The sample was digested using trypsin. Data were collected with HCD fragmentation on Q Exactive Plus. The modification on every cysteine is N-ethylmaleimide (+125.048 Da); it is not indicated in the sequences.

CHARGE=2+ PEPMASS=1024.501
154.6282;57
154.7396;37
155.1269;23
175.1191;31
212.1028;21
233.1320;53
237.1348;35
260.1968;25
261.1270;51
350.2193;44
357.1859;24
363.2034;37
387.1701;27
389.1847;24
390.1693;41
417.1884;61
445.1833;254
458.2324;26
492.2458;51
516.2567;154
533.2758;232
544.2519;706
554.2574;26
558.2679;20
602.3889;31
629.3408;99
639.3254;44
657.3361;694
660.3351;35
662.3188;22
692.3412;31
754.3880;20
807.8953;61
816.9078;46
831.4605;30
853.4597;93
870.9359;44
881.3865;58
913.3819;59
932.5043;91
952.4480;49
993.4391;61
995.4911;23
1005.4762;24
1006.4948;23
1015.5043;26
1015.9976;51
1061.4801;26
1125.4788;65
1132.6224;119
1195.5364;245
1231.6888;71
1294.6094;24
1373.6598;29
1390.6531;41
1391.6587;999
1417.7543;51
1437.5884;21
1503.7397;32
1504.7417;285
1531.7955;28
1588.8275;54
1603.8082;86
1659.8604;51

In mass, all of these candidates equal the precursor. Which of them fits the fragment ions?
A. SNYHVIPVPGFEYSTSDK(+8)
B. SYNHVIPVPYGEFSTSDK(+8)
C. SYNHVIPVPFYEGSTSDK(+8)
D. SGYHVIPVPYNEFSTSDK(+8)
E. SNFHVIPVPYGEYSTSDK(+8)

D, SGYHVIPVPYNEFSTSDK(+8).

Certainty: near certain, 99%
Fragment annotation: 155.13 (y_1); 237.13 (HV internal); 350.22 (HVI internal); 357.19 (y_3); 417.19 (a_4); 445.18 (b_4); 458.23 (y_4); 516.26 (a_5); 544.25 (b_5); 629.34 (a_6); 639.33 (b_6-H2O); 657.34 (b_6); 692.34 (y_6); 754.39 (b_7); 853.46 (b_8); 870.94 (y_15^2); 932.50 (b_9-H2O); 1195.54 (y_10); 1294.61 (y_11); 1391.66 (y_12); 1503.74 (b_13); 1504.74 (y_13); 1603.81 (y_14)